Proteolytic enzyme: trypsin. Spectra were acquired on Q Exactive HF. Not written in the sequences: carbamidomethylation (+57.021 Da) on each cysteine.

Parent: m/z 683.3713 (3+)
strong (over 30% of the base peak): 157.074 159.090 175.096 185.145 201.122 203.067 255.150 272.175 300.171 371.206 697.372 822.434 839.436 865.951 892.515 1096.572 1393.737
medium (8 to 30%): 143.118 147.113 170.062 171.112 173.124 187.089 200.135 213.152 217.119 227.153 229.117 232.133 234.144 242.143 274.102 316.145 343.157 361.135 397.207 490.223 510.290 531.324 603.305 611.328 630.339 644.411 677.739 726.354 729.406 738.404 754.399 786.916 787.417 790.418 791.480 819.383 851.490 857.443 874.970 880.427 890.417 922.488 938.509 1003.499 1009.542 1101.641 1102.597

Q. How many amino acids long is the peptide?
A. It has 19 residues.

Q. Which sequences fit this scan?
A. WLAVANPSLSAVLDEHLGR, 0.90

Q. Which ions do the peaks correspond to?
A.
ion	m/z
imm(W)	159.090
a2	272.175
b2	300.171
b3	371.206
y5	611.328
y13^2	697.372
y6	726.354
y14^2	754.399
b8	839.436
y17-H2O^2	865.951
y17^2	874.970
y8	938.509
y9	1009.542
y10	1096.572
y13	1393.737
Likely interfering peptide: SDLSADINEHLIVELYSK, charge 3, m/z 682.68; its peaks: y1 147.113, b2 203.067, y2 234.144, y3 397.207, y4 510.290, y6 738.404, y7 851.490